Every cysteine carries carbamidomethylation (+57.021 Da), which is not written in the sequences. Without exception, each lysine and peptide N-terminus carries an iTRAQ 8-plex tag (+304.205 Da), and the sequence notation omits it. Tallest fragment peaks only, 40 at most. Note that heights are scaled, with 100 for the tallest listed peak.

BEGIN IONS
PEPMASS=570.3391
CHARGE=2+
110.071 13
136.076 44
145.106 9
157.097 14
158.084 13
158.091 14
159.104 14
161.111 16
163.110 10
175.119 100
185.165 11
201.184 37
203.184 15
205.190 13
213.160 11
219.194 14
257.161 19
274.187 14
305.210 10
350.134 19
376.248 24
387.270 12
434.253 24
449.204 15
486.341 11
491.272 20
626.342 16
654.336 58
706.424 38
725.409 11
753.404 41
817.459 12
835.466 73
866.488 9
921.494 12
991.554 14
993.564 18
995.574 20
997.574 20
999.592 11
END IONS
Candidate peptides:
#1 Q(deam)GYVIVR | 0.99
Modified residues: deamidation on Q1
Monoisotopic mass: 1138.6653 Da
Share of listed intensity explained: 53%
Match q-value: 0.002
From protein: Ribosomal protein L15 (PTTT1_LOCUS44584, A0A8J9SUR5)
Order not shown by the fragments: none
Peak identities: y1 +R 175.119; y2 +V 274.187; y3 +I 387.270; y4 +V 486.341; y6 +GY 706.424; b1 +Q(deam) 434.253; b2 +G 491.272; b3 +Y 654.336; b4 +V 753.404; b5 +I 866.488; y1-NH3 158.091; y2-NH3 257.161; a3 626.342; a4 725.409; internal VI-CO 185.165; internal VI 213.160; imm Y 136.076; whole tag 305.210

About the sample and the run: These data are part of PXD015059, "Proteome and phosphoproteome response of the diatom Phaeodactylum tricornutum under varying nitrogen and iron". The sample under study is from Phaeodactylum tricornutum. Sample details: material: cells. The digestion used trypsin. Spectra from LTQ Orbitrap Velos.